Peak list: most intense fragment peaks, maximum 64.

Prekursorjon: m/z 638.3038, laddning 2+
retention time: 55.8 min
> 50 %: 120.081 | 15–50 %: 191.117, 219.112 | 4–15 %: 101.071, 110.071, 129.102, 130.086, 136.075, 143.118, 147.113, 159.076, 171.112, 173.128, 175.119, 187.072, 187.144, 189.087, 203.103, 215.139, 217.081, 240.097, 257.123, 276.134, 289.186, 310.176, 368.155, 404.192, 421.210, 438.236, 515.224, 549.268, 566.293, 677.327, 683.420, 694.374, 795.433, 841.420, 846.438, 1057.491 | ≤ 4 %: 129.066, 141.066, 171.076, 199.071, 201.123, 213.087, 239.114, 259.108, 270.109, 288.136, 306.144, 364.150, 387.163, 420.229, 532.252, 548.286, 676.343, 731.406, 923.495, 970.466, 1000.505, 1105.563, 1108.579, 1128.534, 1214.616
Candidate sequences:
1. FASEFQQQYK | firm, 99%
Calculated mass: 1274.5932 Da | Explained intensity: 69% | Bonds covered: 8 of 9 | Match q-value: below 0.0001 | Neutral mass: 1274.593 Da
Assignments: {"y1": 147.113, "y2": 310.176, "y3": 438.236, "y4": 566.293, "y6": 841.420, "y6 2+": 421.210, "y7": 970.466, "y8": 1057.491, "y9": 1128.534, "b2": 219.112, "b3": 306.144, "y1-H2O": 129.102, "y1-NH3": 130.086, "y4-H2O": 548.286, "y4-NH3": 549.268, "y5-NH3": 677.327, "b3-H2O": 288.136, "a2": 191.117, "internal AS-H2O": 141.066, "internal AS": 159.076, "internal SE-CO": 189.087, "internal SE-H2O": 199.071, "internal SE": 217.081, "internal QQ": 257.123, "internal FQ": 276.134, "internal SEF": 364.150, "internal FQQ": 404.192, "internal FQQQ": 532.252, "immonium Q": 101.071, "immonium F": 120.081, "immonium Y": 136.075}

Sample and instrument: The material is from Schistosoma mansoni. Conditions of this sample: material: male head; time: adult, 45 days after mouse infection; sex: male. Digested with trypsin.